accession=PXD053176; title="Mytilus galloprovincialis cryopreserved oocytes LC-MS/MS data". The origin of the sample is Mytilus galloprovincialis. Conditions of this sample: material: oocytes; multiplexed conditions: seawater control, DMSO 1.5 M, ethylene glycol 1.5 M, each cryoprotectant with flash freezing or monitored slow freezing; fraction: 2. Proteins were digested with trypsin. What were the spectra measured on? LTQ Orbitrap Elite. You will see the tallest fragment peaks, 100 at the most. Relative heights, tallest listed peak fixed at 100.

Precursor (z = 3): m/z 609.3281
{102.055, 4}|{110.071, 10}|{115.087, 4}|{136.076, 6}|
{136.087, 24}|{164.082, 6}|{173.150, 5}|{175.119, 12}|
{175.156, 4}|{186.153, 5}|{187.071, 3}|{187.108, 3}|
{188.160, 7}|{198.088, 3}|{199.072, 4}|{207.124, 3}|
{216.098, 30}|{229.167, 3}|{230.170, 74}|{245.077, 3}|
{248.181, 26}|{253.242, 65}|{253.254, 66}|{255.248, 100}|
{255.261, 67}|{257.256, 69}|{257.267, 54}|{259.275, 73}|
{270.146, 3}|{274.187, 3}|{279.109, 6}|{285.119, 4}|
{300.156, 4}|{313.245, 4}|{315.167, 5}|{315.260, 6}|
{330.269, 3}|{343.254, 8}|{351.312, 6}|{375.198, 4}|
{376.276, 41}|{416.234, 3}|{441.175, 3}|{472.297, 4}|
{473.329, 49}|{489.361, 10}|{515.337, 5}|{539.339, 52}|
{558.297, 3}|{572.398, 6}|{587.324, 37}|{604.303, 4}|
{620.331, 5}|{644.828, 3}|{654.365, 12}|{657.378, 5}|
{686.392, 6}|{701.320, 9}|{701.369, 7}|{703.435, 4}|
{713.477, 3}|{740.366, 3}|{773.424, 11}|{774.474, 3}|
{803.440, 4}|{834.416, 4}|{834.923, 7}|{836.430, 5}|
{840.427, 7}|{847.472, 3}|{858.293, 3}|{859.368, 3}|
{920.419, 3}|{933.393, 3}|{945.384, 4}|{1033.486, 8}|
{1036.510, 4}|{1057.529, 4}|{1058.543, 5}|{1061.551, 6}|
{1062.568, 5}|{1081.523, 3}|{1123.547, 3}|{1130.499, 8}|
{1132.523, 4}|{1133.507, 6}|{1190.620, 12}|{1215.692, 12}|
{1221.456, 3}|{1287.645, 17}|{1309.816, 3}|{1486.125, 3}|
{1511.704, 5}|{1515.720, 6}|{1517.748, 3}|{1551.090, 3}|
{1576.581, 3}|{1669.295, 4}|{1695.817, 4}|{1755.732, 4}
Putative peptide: [TMT6plex]-LEDVSGRGEN[Deamidated]YK[TMT6plex], 0.99
PTMs: a TMT 6/10/11-plex tag on the N-terminus, deamidation on N10 and a TMT 6/10/11-plex tag on K12 | Formula: C73[13C]8H130N18[15N]2O27 | Calculated monoisotopic mass: 1824.9623 Da | Precursor mass error: +0.1 ppm | Residues the ladder does not order: G6-R7, G8-E9
Peak annotations:
230.170,cleaved tag
539.339,y2
376.276,y1
587.324,b3
1287.645,b10
654.365,y3
773.424,b5
343.254,b1
840.427,y5
136.076,immonium Y
686.392,b4
315.260,a1
620.331,y9²⁺
472.297,b2
102.055,immonium E